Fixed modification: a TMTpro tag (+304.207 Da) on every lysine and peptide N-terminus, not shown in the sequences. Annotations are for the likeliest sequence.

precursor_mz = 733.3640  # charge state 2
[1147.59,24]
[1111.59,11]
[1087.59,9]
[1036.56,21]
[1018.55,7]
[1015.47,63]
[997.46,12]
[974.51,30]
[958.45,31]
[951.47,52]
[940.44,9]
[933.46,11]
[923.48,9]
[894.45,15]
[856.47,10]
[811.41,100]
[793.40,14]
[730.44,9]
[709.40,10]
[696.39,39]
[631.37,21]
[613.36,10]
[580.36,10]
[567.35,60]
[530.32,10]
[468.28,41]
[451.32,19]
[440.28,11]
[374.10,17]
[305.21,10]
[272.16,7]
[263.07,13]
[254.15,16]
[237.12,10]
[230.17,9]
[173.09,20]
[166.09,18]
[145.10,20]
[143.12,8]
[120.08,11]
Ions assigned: 166.09: y1 +F, 237.12: y2 +A, 468.28: b1 +Y, 567.35: b2 +V, 696.39: b3 +E, 811.41: b4 +D, 958.45: b5 +M(ox), 1015.47: b6 +G, 793.40: b4-H2O, 894.45: b5-CH4SO, 940.44: b5-H2O, 951.47: b6-CH4SO, 997.46: b6-H2O, 440.28: a1, 145.10: internal-TA-CO, 173.09: internal-TA, 254.15: internal-GLT-H2O, 263.07: internal-DM(ox), 272.16: internal-GLT, 120.08: imm F, 305.21: intact tag
Best candidate: YVEDM(ox)GLTAF
Certainty: very strong
Modified residues: oxidation on M5
Formula: C60[13C]7H101N11[15N]2O21S
Calculated monoisotopic mass: 1464.7131 Da
Precursor mass error: +0.2 ppm
Matched intensity: 69%
Bond coverage: 8 of 9
Residues the ladder does not order: L7-T8

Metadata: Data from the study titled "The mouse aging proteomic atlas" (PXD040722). Material from Mus musculus was analysed. Conditions of this sample: strain: C57BL/6J; genotype: wild type; mixed in run: ages 6, 15, 24 and 30 months. Enzyme: trypsin. Which instrument? Orbitrap Fusion Lumos.